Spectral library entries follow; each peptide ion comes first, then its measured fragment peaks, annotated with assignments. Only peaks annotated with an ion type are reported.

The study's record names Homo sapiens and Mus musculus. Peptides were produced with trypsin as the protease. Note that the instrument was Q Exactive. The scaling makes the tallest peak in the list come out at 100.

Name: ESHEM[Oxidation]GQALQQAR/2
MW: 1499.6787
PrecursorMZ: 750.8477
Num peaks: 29
110.072 56 immonium H
175.119 38 y1
225.099 10 internal SH
246.155 20 y2
249.099 6 internal HE-H2O
267.110 18 internal HE
336.130 65 b3-H2O
354.141 66 b3
374.216 24 y3
455.190 11 a4
465.173 35 b4-H2O
483.183 36 b4
502.271 40 y4
610.809 47 y11-CH4SO 2+
612.205 10 b5-H2O
615.357 34 y5
630.216 20 b5
642.811 96 y11 2+
718.847 71 p-CH4SO 2+
741.839 100 p-H2O 2+
814.449 14 y7
868.327 7 b8-H2O
871.475 79 y8
886.326 11 b8
954.512 72 y9-CH4SO
1018.509 46 y9
1083.554 66 y10-CH4SO
1129.526 7 y10-H2O
1147.550 48 y10
Confidence: 99%